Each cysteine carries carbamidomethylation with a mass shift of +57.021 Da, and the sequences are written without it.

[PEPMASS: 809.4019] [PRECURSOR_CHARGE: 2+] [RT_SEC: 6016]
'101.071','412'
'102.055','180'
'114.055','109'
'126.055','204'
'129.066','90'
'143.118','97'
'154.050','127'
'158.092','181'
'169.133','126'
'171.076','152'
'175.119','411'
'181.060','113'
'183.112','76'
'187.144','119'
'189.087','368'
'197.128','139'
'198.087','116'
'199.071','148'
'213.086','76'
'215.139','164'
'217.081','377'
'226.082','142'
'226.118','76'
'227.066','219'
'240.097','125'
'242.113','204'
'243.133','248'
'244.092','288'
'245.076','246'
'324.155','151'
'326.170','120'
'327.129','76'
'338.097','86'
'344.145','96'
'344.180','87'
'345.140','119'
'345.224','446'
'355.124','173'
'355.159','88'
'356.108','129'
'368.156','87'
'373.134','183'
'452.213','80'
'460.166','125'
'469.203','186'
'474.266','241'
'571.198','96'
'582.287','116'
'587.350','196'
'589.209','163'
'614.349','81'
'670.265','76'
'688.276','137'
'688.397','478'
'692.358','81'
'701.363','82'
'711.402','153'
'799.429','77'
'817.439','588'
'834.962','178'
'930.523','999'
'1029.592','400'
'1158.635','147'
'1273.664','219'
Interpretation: SEQDEVLETIEGLR - 0.99
Modified residues: none
Theoretical neutral mass: 1616.7893 Da
Mass error: -0.1 ppm
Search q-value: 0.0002
Fragment ions: 175.119 [y(1)]; 345.224 [y(3)]; 474.266 [y(4)]; 587.350 [y(5)]; 688.397 [y(6)]; 817.439 [y(7)]; 930.523 [y(8)]; 1029.592 [y(9)]; 1158.635 [y(10)]; 1273.664 [y(11)]; 701.363 [y(12)++]; 217.081 [b(2)]; 345.140 [b(3)]; 460.166 [b(4)]; 589.209 [b(5)]; 688.276 [b(6)]; 158.092 [y(1)-NH3]; 799.429 [y(7)-H2O]; 692.358 [y(12)-H2O++]; 199.071 [b(2)-H2O]; 327.129 [b(3)-H2O]; 571.198 [b(5)-H2O]; 670.265 [b(6)-H2O]; 189.087 [a(2)]; 187.144 [int(TI-CO)]; 197.128 [int(TI-H2O)]; 215.139 [int(TI)]; 227.066 [int(DE-H2O)]; 243.133 [int(LE)]; 244.092 [int(QD)]; 245.076 [int(DE)]; 326.170 [int(LET-H2O)]; 344.145 [int(DEV)]; 344.180 [int(LET)]; 355.124 [int(EQD-H2O)]; 373.134 [int(EQD)]; 101.071 [imm. Q]; 102.055 [imm. E]

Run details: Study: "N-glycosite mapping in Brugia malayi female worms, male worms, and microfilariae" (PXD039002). Source species: Brugia malayi. Sample details: material: microfilariae; time: microfilariae; treatment: PNGase F deglycosylation in 18O water; extract: total tryptic peptides (no enrichment). The digesting enzyme was trypsin. Mass spectrometer Q Exactive, fragmentation HCD.